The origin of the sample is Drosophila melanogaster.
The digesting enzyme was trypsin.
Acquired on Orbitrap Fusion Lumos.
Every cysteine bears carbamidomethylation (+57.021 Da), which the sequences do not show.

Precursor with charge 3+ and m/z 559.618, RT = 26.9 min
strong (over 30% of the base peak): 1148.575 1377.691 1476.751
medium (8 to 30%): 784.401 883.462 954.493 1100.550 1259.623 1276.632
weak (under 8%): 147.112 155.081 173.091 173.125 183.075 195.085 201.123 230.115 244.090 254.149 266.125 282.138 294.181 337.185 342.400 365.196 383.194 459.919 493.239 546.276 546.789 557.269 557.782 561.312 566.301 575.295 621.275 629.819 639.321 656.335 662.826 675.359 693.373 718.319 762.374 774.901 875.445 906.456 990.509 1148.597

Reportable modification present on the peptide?
No, none to report.

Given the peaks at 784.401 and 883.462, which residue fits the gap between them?
Peak-to-peak difference 99.061; matches valine (V), residue mass 99.068.

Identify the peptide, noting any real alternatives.
EAVTQGHAVQQYAFK
Estimated confidence: 0.99
Could also be: none in contention

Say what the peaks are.
y1 (147.112) | y2 (294.181) | y5 (656.335) | y6 (784.401) | y7 (883.462) | y8 (954.493) | y9 2+ (546.276) | y10 (1148.575) | y11 (1276.632) | y12 (1377.691) | y13 (1476.751) | b11 2+ (575.295) | y5-NH3 (639.321) | y11-NH3 (1259.623) | b2-H2O (183.075) | b3-H2O (282.138) | b4-H2O (383.194) | b9-H2O (875.445) | a2 (173.091) | GH internal (195.085) | VT internal (201.123) | GHA internal (266.125)